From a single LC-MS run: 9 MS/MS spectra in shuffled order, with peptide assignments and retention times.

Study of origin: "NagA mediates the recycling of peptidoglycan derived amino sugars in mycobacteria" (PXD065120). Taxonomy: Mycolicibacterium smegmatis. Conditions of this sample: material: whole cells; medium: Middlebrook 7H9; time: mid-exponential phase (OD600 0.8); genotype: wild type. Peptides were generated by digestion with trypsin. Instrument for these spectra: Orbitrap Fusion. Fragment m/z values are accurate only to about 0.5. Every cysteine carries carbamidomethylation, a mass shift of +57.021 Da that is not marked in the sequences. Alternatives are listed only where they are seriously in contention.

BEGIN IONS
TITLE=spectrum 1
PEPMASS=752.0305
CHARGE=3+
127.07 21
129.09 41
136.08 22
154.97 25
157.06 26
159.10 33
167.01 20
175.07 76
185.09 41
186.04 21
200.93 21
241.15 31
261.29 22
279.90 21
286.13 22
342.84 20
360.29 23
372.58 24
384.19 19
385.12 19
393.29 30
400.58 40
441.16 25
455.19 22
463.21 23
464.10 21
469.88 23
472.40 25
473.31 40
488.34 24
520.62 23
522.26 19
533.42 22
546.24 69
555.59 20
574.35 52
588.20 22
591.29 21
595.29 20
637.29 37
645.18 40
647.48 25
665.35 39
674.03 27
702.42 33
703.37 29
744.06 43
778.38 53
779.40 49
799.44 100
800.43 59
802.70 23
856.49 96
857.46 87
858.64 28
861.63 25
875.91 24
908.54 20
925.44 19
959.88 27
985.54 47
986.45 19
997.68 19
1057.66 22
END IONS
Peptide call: TRYDELM[+15.9949]TTAAEGPGATLGQR (very high)
Fragment ions: y1 +R (175.07) | y3 +GQ (360.29) | y4 +L (473.31) | y5 +T (574.35) | y7 +GA (702.42) | y8 +P (799.44) | y9 +G (856.49) | y10 +E (985.54) | b6 (778.38) | b7 +M[+15.9949] (925.44) | b7++ (463.21) | y2-NH3 (286.13) | b2-NH3 (241.15) | a3 (393.29) | b5 or y14++ (665.35) | Y immonium (136.08) | y8 13C (800.43) | y10 13C (986.45)
Recorded at 48.1 min

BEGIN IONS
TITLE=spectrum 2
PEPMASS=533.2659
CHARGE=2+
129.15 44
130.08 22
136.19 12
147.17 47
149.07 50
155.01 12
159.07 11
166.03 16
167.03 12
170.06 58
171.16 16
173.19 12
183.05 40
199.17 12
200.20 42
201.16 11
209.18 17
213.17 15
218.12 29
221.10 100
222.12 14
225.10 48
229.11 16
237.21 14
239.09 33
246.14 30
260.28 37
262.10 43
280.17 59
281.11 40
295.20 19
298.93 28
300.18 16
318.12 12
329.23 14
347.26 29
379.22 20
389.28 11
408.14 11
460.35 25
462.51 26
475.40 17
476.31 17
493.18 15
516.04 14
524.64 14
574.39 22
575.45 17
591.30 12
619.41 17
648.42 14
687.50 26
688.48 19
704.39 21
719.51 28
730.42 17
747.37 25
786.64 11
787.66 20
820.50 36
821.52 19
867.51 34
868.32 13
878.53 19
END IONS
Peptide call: NMTAATTDIK (very high)
Fragment ions: y1 +K (147.17) | y2 +I (260.28) | y4 +TD (476.31) | y6 +AT (648.42) | y7 +A (719.51) | y8 +T (820.50) | b2 +NM (246.14) | b3 +T (347.26) | y1-H2O (129.15) | b2-NH3 (229.11) | b3-H2O (329.23) | a2 (218.12) | y8 13C (821.52)
Recorded at 27.0 min

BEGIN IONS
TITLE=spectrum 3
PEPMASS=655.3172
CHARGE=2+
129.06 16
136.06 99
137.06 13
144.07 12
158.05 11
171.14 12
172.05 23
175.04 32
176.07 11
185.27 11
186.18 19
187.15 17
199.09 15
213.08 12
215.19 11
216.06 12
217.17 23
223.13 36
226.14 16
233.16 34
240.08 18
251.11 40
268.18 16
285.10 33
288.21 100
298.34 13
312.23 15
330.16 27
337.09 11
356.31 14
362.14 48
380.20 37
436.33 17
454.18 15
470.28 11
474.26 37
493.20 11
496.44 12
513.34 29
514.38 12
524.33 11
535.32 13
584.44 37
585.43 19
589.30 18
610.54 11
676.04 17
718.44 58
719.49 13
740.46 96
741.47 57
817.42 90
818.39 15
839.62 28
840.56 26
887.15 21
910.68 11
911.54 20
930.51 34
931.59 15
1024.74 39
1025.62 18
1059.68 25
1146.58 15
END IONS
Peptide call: YSELVEDADLR (very high)
Fragment ions: y1 +R (175.04) | y2 +L (288.21) | y4 +AD (474.26) | y5 +D (589.30) | y6 +E (718.44) | y7 +V (817.42) | y8 +L (930.51) | y9 +E (1059.68) | y10 +S (1146.58) | b2 +YS (251.11) | b3 +E (380.20) | b4 +L (493.20) | b2-H2O (233.16) | b3-H2O (362.14) | a2 (223.13) | y6 13C (719.49) | y8 13C (931.59)
Recorded at 51.5 min

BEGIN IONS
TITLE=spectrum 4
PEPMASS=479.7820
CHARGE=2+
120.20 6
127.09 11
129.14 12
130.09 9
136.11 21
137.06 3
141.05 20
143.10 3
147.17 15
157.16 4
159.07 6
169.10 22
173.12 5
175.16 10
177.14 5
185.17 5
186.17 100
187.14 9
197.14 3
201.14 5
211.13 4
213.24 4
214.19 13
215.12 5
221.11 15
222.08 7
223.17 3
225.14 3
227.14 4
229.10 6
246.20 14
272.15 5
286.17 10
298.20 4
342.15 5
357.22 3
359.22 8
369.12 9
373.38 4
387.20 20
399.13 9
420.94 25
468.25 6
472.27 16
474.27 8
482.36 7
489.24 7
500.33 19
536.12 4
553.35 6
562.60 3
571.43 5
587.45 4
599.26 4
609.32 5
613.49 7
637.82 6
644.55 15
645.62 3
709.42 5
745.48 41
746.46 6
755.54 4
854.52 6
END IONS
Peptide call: NVTGLDLVK (very high)
Fragment ions: y1 +K (147.17) | y2 +V (246.20) | y3 +L (359.22) | y4 +D (474.27) | y5 +L (587.45) | y6 +G (644.55) | y7 +T (745.48) | b2 +NV (214.19) | y1-H2O (129.14) | b2-NH3 (197.14) | b3-NH3 (298.20) | b5-NH3 (468.25) | a2 (186.17) | y6 13C (645.62) | y7 13C (746.46)
Recorded at 48.5 min

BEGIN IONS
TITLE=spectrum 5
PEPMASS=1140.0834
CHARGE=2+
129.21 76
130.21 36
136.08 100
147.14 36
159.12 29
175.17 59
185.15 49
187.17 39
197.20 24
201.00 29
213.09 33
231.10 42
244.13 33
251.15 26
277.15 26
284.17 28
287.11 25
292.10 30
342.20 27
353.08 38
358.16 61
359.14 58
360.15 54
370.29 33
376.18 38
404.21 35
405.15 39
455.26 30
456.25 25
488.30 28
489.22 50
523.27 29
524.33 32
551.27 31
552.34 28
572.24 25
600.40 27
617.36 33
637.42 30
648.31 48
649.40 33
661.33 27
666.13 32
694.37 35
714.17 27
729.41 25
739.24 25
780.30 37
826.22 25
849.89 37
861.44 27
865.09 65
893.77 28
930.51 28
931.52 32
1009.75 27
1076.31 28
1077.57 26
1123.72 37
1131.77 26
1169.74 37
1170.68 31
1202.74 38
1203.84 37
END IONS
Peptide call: GEYSSYKDFPVILYQIQTK (very high)
Fragment ions: y1 +K (147.14) | y3 +QT (376.18) | y4 +I (489.22) | y5 +Q (617.36) | y6 +Y (780.30) | y10 (1202.74) | b2 +GE (187.17) | b5 +YSS (524.33) | b8 +YKD (930.51) | b9 +F (1077.57) | y5-NH3 (600.40) | a2 (159.12) | Y immonium (136.08)
Recorded at 88.0 min

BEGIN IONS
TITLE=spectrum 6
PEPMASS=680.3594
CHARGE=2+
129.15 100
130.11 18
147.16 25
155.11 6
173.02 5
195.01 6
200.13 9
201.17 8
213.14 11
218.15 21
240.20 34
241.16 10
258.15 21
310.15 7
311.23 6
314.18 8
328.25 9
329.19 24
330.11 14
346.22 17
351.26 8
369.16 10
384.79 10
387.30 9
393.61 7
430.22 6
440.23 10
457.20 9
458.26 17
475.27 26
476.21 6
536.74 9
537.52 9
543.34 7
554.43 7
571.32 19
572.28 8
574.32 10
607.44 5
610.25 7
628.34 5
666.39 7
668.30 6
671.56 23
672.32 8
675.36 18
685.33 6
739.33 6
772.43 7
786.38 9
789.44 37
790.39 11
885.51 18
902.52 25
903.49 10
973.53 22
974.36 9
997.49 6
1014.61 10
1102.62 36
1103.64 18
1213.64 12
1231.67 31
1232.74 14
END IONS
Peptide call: KEEAINTVEQAK (very high)
Fragment ions: y1 +K (147.16) | y2 +A (218.15) | y3 +Q (346.22) | y4 +E (475.27) | y5 +V (574.32) | y6 +T (675.36) | y7 +N (789.44) | y8 +I (902.52) | y9 +A (973.53) | y10 +E (1102.62) | y11 +E (1231.67) | b2 +KE (258.15) | b3 +E (387.30) | b4 +A (458.26) | b5 +I (571.32) | b6 +N (685.33) | b7 +T (786.38) | b8 +V (885.51) | b9 +E (1014.61) | b11 +QA (1213.64) | y1-H2O (129.15) | y2-H2O (200.13) | y3-H2O (328.25) | y4-H2O (457.20) | y7-NH3 (772.43) | b2-H2O (240.20) | b3-H2O (369.16) | b4-H2O (440.23) | b5-NH3 (554.43) | b6-NH3 (668.30) | b9-NH3 (997.49) | a4 (430.22) | a5 (543.34) | y3-NH3 or y6-H2O++ (329.19) | p-H2O++ (671.56) | y4 13C (476.21) | b5 13C (572.28) | y7 13C (790.39) | y8 13C (903.49) | y9 13C (974.36) | y10 13C (1103.64) | y11 13C (1232.74)
Recorded at 23.1 min

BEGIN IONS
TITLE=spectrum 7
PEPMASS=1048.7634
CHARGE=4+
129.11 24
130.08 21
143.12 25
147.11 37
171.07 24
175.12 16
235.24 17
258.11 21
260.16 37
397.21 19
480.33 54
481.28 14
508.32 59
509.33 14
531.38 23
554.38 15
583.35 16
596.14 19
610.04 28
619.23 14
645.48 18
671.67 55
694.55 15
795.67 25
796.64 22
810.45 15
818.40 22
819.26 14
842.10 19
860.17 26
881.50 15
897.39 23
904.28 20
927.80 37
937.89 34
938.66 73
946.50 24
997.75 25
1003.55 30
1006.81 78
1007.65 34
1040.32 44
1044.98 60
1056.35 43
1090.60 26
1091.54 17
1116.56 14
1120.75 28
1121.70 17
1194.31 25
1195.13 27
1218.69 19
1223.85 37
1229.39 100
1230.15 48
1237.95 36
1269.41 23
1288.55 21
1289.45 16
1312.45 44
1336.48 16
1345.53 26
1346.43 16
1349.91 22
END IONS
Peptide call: AVSLHPGIEADQVADNTSFEVHGLDTAETTRLPSEDELK (very high)
Fragment ions: y1 +K (147.11) | y2 +L (260.16) | y14++ (795.67) | y17++ +GLD (937.89) | y18++ +H (1006.81) | y19++ +V (1056.35) | y20++ +E (1120.75) | y21++ +F (1194.31) | y22++ +S (1237.95) | y24++ +NT (1345.53) | y24+++ (897.39) | y36+++ (1312.45) | b2 +AV (171.07) | b3 +S (258.11) | b5 +LH (508.32) | b11 (1090.60) | b12 +Q (1218.69) | b12++ (610.04) | b17++ (860.17) | y1-H2O (129.11) | a2 (143.12) | y11 or y23++ (1288.55) | b5 13C (509.33) | b11 13C (1091.54)
Recorded at 75.7 min

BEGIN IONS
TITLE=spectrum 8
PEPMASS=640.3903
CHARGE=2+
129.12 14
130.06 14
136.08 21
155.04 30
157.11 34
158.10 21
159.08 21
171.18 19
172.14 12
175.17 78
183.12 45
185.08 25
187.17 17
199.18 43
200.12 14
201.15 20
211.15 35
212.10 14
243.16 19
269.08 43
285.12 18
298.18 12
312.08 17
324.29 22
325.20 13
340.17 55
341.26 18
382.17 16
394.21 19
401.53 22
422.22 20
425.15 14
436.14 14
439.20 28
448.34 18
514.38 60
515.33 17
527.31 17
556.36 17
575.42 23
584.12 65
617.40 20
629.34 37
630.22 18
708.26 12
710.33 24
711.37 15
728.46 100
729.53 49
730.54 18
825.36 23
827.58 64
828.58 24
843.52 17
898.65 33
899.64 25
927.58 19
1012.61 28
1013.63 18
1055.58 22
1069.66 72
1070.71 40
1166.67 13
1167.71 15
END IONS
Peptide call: LPGNAVVDILLR (very high)
Fragment ions: y1 +R (175.17) | y4 +ILL (514.38) | y5 +D (629.34) | y6 +V (728.46) | y7 +V (827.58) | y8 +A (898.65) | y9 +N (1012.61) | y10 +G (1069.66) | y11 +P (1166.67) | y11++ (584.12) | b2 +LP (211.15) | b4 +GN (382.17) | y1-H2O (157.11) | b5-NH3 (436.14) | a2 (183.12) | y4 13C (515.33) | y5 13C (630.22) | y6 13C (729.53) | y7 13C (828.58) | y9 13C (1013.63) | y10 13C (1070.71)
Recorded at 97.0 min

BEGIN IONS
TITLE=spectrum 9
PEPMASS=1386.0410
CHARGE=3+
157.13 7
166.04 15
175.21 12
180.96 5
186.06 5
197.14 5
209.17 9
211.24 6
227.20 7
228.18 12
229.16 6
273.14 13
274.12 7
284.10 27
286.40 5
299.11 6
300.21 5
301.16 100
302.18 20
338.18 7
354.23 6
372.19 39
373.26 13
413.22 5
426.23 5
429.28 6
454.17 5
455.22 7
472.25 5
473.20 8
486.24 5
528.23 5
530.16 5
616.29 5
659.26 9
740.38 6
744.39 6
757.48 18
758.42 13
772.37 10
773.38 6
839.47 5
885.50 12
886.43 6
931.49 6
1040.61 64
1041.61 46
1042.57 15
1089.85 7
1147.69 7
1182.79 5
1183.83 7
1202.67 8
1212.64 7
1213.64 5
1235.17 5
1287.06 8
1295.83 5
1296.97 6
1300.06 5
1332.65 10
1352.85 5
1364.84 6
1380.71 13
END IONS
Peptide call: YHATGELLSDETIEELRGYDAILLGAIGDPSVPSGVLER (very high)
Fragment ions: y1 +R (175.21) | y3++ +LE (209.17) | y7 (757.48) | y9++ +SV (472.25) | y10 +P (1040.61) | y12 +GD (1212.64) | b2 +YH (301.16) | b3 +A (372.19) | b4 +T (473.20) | b5 +G (530.16) | b6 +E (659.26) | b7 +L (772.37) | b8 +L (885.50) | b21++ (1182.79) | b23++ +IL (1295.83) | b25++ +LG (1380.71) | y1-H2O (157.13) | y7-NH3 (740.38) | y8-NH3 (839.47) | b2-NH3 (284.10) | b3-H2O (354.23) | b4-H2O (455.22) | b4-H2O++ (228.18) | a2 (273.14) | a7 (744.39) | b3 13C (373.26) | b7 13C (773.38) | b8 13C (886.43) | y10 13C (1041.61) | y12 13C (1213.64)
Recorded at 106.6 min